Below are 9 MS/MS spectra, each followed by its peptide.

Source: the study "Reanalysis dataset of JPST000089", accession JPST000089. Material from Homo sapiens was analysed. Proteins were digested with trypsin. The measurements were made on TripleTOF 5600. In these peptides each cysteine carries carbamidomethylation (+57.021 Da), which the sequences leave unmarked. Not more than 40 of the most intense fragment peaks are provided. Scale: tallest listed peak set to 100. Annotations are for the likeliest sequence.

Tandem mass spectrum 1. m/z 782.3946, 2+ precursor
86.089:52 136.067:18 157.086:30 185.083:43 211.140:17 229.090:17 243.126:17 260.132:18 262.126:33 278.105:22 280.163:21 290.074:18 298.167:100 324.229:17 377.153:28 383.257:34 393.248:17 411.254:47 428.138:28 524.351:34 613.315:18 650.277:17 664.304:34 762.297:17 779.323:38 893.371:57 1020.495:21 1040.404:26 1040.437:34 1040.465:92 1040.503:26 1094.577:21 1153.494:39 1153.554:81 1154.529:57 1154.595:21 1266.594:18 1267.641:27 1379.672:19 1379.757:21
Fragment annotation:
  664.304 y5
  779.323 y6 +D
  893.371 y7 +N
  1040.437 y8 +F
  1266.594 y10 +II
  1379.672 y11 +L
  411.254 b4
  524.351 b5 +I
  762.297 y6-NH3
  280.163 b3-H2O
  393.248 b4-H2O
  324.229 PLI internal
Peptide: SPLIIFNDCELDK
Confidence: high, 99%

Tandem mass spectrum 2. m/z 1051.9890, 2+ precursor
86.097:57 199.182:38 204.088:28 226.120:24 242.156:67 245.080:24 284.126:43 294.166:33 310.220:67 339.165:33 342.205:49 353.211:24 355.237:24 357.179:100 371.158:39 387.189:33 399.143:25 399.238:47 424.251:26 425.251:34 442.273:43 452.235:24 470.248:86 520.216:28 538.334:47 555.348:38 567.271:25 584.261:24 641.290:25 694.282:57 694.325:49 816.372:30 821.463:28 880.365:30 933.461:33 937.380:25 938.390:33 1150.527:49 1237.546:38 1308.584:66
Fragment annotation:
  520.216 y4
  694.282 y6 +SS
  880.365 y7 +W
  937.380 y8 +G
  1237.546 y11 +SVN
  1308.584 y12 +A
  355.237 b4
  387.189 y3-H2O
  371.158 PDAS internal
  584.261 PDASVN internal
  86.097 L/I immonium
Peptide: AGLLDLPDASVNGWSSDEEK
Confidence: fairly high, 90%

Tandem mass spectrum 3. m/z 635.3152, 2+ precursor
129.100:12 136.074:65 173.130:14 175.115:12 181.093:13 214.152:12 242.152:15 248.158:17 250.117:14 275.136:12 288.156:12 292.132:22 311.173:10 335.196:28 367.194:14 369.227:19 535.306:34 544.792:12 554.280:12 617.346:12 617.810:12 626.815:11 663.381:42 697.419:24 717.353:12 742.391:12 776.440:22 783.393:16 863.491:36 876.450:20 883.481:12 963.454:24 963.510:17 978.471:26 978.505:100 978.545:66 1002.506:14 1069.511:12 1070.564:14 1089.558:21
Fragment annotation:
  248.158 y2 +TK
  335.196 y3 +S
  535.306 y5 +SI
  776.440 y7 +LQ
  863.491 y8 +S
  978.505 y9 +D
  292.132 b2 +YQ
  129.100 y1-H2O
  1089.558 y10-NH3
  544.792 y10-H2O^2+
  626.815 parent-NH3^2+
  288.156 SIS internal
  136.074 Y immonium
Peptide: YQDSLQSISTK
Confidence: high, 99%

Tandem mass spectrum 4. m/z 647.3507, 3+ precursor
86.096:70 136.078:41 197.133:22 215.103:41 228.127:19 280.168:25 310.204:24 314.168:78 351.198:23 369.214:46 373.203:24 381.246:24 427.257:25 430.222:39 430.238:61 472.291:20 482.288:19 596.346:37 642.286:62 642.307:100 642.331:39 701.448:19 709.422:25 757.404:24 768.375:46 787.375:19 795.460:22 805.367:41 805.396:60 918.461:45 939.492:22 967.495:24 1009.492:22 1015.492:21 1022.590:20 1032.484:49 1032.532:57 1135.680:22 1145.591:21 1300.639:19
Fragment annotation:
  373.203 y3 +PEK
  430.222 y4 +G
  642.307 y6 +PD
  805.367 y7 +Y
  918.461 y8 +L
  1032.484 y9 +N
  1145.591 y10 +I
  757.404 y14^2+
  215.103 b2 +VD
  314.168 b3 +V
  427.257 b4 +I
  795.460 b8
  1022.590 b10 +IN
  1135.680 b11 +L
  787.375 y7-H2O
  1015.492 y9-NH3
  1300.639 y12-NH3
  369.214 PVTA internal
  86.096 L/I immonium
  136.078 Y immonium
Peptide: VDVIPVTAINLYPDGPEK
Confidence: high, 99%

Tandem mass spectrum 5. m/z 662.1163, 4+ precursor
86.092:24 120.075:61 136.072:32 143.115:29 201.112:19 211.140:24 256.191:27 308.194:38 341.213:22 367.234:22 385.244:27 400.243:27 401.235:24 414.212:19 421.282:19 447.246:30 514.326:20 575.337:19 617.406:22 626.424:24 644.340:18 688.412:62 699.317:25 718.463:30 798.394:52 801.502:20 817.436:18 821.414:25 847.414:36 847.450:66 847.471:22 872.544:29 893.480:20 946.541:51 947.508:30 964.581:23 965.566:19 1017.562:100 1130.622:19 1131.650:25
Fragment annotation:
  847.414 y8
  1130.622 y11 +IAV
  211.140 b2 +LP
  308.194 b3 +P
  421.282 b4 +L
  617.406 b6 +PV
  718.463 b7 +T
  201.112 y3-NH3^2+
  644.340 y6-NH3
Peptide: LPPLPVTPGMEGAGVVIAVGEGVSDRK
Confidence: fairly high, 90%

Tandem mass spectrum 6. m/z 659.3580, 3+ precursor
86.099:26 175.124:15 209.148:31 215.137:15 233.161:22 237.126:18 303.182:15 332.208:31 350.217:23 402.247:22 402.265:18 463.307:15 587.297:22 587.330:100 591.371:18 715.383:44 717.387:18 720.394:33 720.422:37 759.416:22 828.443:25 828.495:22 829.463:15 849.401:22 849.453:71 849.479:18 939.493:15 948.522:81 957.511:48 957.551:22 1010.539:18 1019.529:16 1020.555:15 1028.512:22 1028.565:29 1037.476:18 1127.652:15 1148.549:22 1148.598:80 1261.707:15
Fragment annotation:
  303.182 y2 +QR
  402.247 y3 +V
  587.330 y5 +GQ
  715.383 y6 +Q
  957.511 y8 +EL
  1028.565 y9 +A
  350.217 b3 +HVL
  463.307 b4 +L
  591.371 b5 +Q
  720.394 b6 +E
  849.453 b7 +E
  948.522 b8 +V
  1148.598 b10 +AE
  1261.707 b11 +L
  939.493 y8-H2O
  1010.539 y9-H2O
  332.208 b3-H2O
  828.443 b15-H2O^2+
  86.099 L/I immonium
Peptide: HVLLQEEVAELQGQVQR
Confidence: high, 99%

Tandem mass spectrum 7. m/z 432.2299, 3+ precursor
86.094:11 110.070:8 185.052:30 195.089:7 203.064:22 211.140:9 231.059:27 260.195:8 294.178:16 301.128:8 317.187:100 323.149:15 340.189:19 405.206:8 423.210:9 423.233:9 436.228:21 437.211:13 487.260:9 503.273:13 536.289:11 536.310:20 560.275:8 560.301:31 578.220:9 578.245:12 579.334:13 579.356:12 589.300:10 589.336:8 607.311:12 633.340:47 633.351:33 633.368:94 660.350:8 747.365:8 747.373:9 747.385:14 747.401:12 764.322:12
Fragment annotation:
  503.273 y4
  560.301 y5 +G
  437.211 b4
  607.311 b6 +AV
  589.300 b6-H2O
  86.094 L/I immonium
  110.070 H immonium
Peptide: ADLHAVQGWAAR
Confidence: fairly high, 90%

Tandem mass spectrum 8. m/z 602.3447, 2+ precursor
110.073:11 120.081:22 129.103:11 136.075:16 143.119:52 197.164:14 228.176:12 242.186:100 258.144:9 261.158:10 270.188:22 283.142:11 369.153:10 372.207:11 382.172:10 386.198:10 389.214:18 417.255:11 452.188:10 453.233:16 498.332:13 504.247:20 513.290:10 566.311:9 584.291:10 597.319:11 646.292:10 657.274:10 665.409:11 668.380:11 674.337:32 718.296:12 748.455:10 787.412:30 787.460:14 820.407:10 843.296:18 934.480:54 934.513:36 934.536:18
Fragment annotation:
  417.255 y3 +NKR
  242.186 b2 +KI
  674.337 b6
  787.412 b7 +I
Peptide: KISTEDINKR
Confidence: fairly high, 85%

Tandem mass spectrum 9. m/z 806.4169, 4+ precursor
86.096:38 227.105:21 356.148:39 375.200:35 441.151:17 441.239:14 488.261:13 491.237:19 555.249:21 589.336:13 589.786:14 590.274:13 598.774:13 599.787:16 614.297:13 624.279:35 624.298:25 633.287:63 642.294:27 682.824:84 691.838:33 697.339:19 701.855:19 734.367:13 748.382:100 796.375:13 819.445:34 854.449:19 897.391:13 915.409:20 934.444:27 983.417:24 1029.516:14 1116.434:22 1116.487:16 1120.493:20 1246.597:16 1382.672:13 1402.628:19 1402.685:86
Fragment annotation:
  375.200 y3 +NNK
  589.336 y5 +TI
  934.444 y8 +DTE
  1402.685 y12
  701.855 y12^2+
  491.237 b10^2+
  555.249 b12^2+ +GA
  598.774 b13^2+ +S
  642.294 b14^2+ +S
  1382.672 b15 +V
  691.838 b15^2+
  748.382 b16^2+ +L
  854.449 b18^2+ +LV
  1029.516 y9-H2O
  633.287 b14-H2O^2+
  682.824 b15-H2O^2+
  227.105 PE internal
  356.148 PEE internal
  86.096 L/I immonium
Peptide: HYASHTGGAVGASSVLLVLPEELDTETINNK
Confidence: fairly high, 90%